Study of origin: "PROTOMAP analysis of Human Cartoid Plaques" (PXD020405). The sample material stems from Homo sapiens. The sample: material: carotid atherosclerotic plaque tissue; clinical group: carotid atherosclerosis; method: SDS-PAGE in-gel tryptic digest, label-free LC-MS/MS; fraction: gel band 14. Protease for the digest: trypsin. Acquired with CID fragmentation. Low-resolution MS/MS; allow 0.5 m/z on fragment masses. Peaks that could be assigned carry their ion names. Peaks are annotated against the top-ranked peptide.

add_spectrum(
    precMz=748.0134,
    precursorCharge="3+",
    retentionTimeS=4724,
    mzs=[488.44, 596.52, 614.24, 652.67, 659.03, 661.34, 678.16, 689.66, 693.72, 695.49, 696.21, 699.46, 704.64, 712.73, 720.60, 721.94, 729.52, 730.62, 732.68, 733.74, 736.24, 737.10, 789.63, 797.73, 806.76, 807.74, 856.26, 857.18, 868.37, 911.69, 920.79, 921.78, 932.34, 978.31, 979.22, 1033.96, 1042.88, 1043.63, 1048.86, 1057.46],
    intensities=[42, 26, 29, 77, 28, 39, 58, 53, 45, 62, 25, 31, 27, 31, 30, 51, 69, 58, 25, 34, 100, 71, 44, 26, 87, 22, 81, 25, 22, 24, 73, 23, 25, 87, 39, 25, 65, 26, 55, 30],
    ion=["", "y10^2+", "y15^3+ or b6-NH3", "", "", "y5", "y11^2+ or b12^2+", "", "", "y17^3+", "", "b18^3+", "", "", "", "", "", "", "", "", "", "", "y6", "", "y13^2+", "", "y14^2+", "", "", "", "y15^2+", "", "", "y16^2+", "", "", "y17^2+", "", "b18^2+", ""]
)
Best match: GTEDEVEKYSESVKE[Carbamidomethyl]AQEK
Match probability: 0.20
Runners-up: GTEDEVEKYSESVKEAQE[Carbamidomethyl]K (0.20)
Localization is not certain.